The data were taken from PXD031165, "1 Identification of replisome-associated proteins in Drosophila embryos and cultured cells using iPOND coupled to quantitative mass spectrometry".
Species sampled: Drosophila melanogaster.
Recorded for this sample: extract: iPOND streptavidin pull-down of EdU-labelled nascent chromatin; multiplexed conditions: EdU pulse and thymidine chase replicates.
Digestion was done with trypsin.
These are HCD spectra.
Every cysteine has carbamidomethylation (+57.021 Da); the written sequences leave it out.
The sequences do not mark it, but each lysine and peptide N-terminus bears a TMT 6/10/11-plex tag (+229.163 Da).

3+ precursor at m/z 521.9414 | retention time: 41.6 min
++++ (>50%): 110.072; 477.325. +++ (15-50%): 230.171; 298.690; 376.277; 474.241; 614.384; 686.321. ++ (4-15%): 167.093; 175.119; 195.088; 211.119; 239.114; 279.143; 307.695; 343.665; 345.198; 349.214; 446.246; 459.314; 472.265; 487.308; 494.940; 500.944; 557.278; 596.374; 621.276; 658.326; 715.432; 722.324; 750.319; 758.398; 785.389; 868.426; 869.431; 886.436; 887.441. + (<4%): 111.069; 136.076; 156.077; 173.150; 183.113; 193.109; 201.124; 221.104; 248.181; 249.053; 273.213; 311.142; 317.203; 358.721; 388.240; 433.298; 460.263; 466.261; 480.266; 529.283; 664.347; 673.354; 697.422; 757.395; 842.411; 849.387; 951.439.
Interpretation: DEM(ox)EVTHTK 99%
Mods: oxidation on M3; Molecular formula: C60[13C]8H112N14[15N]2O23S; Calculated monoisotopic mass: 1562.8016 Da; Intensity explained: 76%; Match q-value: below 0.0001; Neutral mass: 1562.802 Da; Residues whose order the peaks leave open: none
Marked peaks: 110.07 (imm(H)) | 183.11 (int VT-H2O) | 201.12 (int VT) | 211.12 (int TH-CO) | 221.10 (int TH-H2O) | 230.17 (cleaved tag) | 239.11 (int TH) | 298.69 (y3-H2O 2+) | 307.70 (y3 2+) | 317.20 (a1) | 345.20 (b1) | 349.21 (y4-H2O 2+) | 376.28 (y1) | 446.25 (a2) | 459.31 (y2-H2O) | 474.24 (b2) | 477.33 (y2) | 557.28 (b3-CH4SO) | 596.37 (y3-H2O) | 614.38 (y3) | 621.28 (b3) | 686.32 (b4-CH4SO) | 697.42 (y4-H2O) | 715.43 (y4) | 722.32 (a4) | 750.32 (b4) | 785.39 (b5-CH4SO) | 849.39 (b5) | 886.44 (b6-CH4SO)